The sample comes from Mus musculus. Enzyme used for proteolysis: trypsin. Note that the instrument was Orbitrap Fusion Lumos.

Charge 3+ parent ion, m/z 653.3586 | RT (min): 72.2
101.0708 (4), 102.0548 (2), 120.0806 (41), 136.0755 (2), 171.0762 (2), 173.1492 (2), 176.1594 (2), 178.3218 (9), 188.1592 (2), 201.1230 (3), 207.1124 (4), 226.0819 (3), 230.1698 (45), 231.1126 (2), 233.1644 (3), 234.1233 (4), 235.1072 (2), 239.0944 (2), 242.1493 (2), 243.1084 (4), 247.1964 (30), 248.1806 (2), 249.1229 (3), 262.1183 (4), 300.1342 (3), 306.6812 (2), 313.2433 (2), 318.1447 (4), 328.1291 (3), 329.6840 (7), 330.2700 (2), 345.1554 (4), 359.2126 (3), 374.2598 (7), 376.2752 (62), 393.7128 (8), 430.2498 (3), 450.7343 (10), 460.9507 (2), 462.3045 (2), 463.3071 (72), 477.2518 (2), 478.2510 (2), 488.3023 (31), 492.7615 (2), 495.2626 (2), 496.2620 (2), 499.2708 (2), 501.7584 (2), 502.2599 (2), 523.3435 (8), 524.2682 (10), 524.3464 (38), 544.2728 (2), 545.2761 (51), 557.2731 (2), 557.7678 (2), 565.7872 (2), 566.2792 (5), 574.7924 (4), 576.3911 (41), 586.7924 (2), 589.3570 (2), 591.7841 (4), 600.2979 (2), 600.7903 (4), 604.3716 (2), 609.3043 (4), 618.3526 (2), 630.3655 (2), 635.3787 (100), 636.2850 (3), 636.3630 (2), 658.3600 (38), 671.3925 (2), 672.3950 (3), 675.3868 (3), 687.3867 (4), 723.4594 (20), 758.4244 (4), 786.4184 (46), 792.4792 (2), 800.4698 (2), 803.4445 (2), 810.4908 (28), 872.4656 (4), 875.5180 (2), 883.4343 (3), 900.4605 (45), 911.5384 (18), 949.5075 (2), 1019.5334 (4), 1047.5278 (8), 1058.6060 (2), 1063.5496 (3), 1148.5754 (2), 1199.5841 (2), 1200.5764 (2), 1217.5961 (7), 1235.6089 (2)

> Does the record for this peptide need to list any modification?
Yes, it carries a TMT 6/10/11-plex tag on the N-terminus and a TMT 6/10/11-plex tag on K13.

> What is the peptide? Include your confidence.
[+229.1629]-EADIQNFTSFISK[+229.1629] (almost certain)

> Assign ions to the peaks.
  376.2752 y1
  463.3071 y2
  576.3911 y3
  723.4594 y4
  810.4908 y5
  911.5384 y6
  1058.6060 y7
  359.2126 b1
  430.2498 b2
  545.2761 b3
  658.3600 b4
  786.4184 b5
  900.4605 b6
  1047.5278 b7
  1148.5754 b8
  1235.6089 b9
  792.4792 y5-H2O
  883.4343 b6-NH3
  1217.5961 b9-H2O
  630.3655 a4
  758.4244 a5
  872.4656 a6
  1019.5334 a7
  201.1230 internal-IS
  207.1124 internal-SF-CO
  231.1126 internal-FT-H2O
  234.1233 internal-NF-CO
  235.1072 internal-SF
  242.1493 internal-IQ
  243.1084 internal-QN
  249.1229 internal-FT
  262.1183 internal-NF
  101.0708 imm Q
  102.0548 imm E
  120.0806 imm F
  230.1698 whole tag

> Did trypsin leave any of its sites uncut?
No, none.

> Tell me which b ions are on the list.
b1, b2, b3, b4, b5, b6, b7, b8 and b9.

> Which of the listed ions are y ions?
y1, y2, y3, y4, y5, y6 and y7.

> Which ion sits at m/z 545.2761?
The ion at m/z 545.2761 is b3, corresponding to the first 3 residues (EAD), charge 1+.